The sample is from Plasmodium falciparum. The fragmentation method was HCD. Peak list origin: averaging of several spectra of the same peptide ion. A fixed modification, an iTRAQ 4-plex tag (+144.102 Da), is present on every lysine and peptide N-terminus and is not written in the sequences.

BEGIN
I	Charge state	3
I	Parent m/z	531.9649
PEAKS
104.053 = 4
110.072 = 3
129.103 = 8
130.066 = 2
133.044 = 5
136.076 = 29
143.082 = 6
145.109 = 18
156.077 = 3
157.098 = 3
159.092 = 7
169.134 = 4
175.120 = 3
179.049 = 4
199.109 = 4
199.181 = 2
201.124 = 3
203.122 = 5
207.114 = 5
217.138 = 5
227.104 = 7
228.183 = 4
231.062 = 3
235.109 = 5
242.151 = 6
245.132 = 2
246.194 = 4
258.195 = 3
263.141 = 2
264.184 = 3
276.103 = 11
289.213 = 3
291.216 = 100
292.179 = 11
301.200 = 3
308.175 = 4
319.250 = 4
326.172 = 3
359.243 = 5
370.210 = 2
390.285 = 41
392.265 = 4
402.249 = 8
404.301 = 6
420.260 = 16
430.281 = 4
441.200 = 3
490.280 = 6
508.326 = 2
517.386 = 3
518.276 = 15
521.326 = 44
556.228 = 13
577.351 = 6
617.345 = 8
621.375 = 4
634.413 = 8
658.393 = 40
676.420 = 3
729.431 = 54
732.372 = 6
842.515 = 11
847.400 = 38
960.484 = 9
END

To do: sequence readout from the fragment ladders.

In neutral form, the 3+ precursor at m/z 531.9649 has a mass of 1592.873 Da.

We read the y series from the C-terminus, starting from water plus a proton (19.018):
y1 291.216: +272.198 = K(+144.10)
y2 390.285: +99.069 = V
y3 521.326: +131.041 = M
y4 634.413: +113.087 = L/I
From: last y ion; to: whole peptide (MH+); difference: 959.47 = a gap, left open

Beginning at a proton (1.007), read the b ions from the N-terminus:
b1 292.179: +291.172 = F with the terminal +144.10
b3 518.276: +226.097 = a gap that may be E + P (this step gives no order)
b4 617.345: +99.069 = V
b5 732.372: +115.027 = D
b6 847.400: +115.028 = D
b7 960.484: +113.084 = L/I

Combined: F<226.097>VDDLLMVK. These steps give only the mass of each gap. Leu and Ile weigh the same, so both are written L.

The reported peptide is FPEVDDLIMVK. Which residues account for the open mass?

226.097 = PE (calculated 226.095)
Whole peptide: calculated 1592.873 Da, measured 1592.873.

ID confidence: 99%
Assigned peaks: 291.216 (y1); 390.285 (y2); 521.326 (y3); 634.413 (y4); 292.179 (b1); 518.276 (b3); 617.345 (b4); 732.372 (b5); 847.400 (b6); 960.484 (b7); 264.184 (a1); 490.280 (a3); 199.109 (internal PE-CO); 217.138 (internal IM-CO); 227.104 (internal PE); 231.062 (internal DD); 245.132 (internal IM); 326.172 (internal PEV); 441.200 (internal PEVD); 556.228 (internal PEVDD); 104.053 (Imm-M); 145.109 (tag ion)